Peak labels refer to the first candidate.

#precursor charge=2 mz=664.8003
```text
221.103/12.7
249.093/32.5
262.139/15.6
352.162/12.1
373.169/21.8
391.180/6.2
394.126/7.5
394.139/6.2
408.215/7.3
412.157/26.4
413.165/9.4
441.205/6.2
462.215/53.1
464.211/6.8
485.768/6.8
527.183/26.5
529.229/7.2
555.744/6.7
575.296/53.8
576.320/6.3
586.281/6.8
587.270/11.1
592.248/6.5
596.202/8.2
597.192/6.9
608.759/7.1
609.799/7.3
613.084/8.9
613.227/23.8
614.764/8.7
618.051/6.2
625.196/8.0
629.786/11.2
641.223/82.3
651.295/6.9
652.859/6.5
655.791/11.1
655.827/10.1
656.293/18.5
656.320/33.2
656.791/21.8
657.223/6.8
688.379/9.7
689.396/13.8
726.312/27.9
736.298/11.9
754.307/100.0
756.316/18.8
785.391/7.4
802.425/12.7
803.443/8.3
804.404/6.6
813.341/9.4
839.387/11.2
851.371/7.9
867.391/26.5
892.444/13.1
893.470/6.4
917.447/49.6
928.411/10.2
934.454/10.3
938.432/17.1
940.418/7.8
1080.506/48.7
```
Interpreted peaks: b6 at 754.31, b5 at 641.22, y5 at 575.30, y4 at 462.22, y8 at 917.45, y9 at 1080.51, b2 at 249.09, a6 at 726.31, b4 at 527.18, b7 at 867.39, b3 at 412.16, a5 at 613.23, y3-18 at 373.17, parent-17^2+ M+1 at 656.79, parent-17^2+ at 656.29, b8 at 938.43, y2 at 262.14, a2 at 221.10, y7 at 802.43, b6-18 at 736.30, parent-18^2+ at 655.79, y6 at 688.38, y7-17 at 785.39, y3 at 391.18
Possible sequences:
1) [Glu->pyro-Glu]-EHYDNLLAEDK - 75%
Observed mass: 1327.586 Da

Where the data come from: Sample conditions: organism: Macaca fascicularis; material: sperm. Proteolysis was carried out with trypsin. These spectra were measured on timsTOF Pro.